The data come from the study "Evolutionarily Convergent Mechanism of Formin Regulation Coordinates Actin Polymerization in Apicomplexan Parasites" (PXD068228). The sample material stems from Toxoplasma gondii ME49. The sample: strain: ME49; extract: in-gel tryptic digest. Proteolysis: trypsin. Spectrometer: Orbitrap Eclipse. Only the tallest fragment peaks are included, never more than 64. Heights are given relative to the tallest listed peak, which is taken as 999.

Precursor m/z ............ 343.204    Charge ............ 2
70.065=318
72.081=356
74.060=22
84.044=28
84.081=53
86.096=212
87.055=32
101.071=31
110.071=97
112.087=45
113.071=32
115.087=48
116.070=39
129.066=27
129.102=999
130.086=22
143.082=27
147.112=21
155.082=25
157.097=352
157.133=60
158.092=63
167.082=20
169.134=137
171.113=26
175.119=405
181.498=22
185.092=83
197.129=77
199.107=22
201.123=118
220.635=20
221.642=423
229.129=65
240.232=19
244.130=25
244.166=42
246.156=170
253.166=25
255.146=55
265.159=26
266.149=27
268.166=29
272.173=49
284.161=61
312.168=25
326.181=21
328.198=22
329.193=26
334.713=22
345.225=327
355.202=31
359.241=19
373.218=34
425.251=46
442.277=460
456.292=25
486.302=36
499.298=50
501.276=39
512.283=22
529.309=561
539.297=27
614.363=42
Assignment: GVSPVAR
Confidence: 0.90
Calculated monoisotopic mass: 684.3919 Da
Taxon: Toxoplasma gondii
Stretches of unproven order: G1-V2
Annotation: y1 at 175.119; y2 at 246.156; y3 at 345.225; y4 at 442.277; y4++ at 221.642; y5 at 529.309; y5++ at 265.159; b2 at 157.097; b3 at 244.130; y1-NH3 at 158.092; y2-NH3 at 229.129; y3-NH3 at 328.198; y4-NH3 at 425.251; y5-NH3 at 512.283; a2 at 129.102; int(SP-H2O) at 167.082; int(PV-CO) at 169.134; int(VA) at 171.113; int(SP) at 185.092; int(PV) at 197.129; int(VSP-H2O) at 266.149; int(PVA) at 268.166; int(VSP) at 284.161; imm(P) at 70.065; imm(V) at 72.081; imm(R-NH3) at 112.087